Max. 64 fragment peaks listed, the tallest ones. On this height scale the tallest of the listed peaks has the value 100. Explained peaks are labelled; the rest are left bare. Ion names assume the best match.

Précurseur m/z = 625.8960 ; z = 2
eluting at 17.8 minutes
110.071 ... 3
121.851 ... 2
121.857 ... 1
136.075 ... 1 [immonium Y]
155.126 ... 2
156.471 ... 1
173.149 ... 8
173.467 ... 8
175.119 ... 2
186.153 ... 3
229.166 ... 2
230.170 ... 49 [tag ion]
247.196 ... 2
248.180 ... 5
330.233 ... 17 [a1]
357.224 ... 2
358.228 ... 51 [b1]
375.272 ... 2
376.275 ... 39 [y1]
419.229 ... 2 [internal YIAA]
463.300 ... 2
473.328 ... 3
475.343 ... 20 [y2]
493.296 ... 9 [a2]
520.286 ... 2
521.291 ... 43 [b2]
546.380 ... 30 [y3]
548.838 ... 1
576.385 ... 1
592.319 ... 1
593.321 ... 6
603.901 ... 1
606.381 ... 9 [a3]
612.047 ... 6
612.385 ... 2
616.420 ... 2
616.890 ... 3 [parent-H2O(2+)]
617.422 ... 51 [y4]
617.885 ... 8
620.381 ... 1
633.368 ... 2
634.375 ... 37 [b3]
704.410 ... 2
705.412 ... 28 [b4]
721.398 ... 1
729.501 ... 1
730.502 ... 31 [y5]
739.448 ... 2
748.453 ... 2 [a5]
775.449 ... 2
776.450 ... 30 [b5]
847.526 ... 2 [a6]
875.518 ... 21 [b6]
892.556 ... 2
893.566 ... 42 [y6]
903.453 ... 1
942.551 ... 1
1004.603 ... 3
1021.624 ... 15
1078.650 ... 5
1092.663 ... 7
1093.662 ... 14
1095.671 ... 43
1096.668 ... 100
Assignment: [TMT6plex]-QYIAAVK[TMT6plex]
Match probability: 99%
Other candidates: none close
Modifications: a TMT 6/10/11-plex tag on the N-terminus and a TMT 6/10/11-plex tag on K7
Calculated monoisotopic mass: 1249.7800 Da
Mass error: -2.0 ppm
Backbone bonds with an ion: 6 of 6
Source protein: Tyrosinase copper-binding domain-containing protein (CTHT_0018720, G0S2W4)
Taxon: Chaetomium thermophilum
Order not shown by the fragments: none

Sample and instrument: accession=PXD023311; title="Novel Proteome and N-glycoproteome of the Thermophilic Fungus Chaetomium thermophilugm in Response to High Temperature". Sample source (organism): Thermochaetoides thermophila. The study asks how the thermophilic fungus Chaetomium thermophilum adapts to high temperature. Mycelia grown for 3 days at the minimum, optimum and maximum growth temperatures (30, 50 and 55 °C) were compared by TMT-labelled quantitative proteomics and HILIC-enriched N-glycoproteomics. The sample: strain: CGMCC 3.17990; material: mycelium; medium: CCM medium; time: 3 days growth; temperature: 30, 50 and 55 °C mixed in one TMT set; fraction: 3. For digestion, trypsin was used. Fragmentation by HCD; spectra measured on Q Exactive Plus.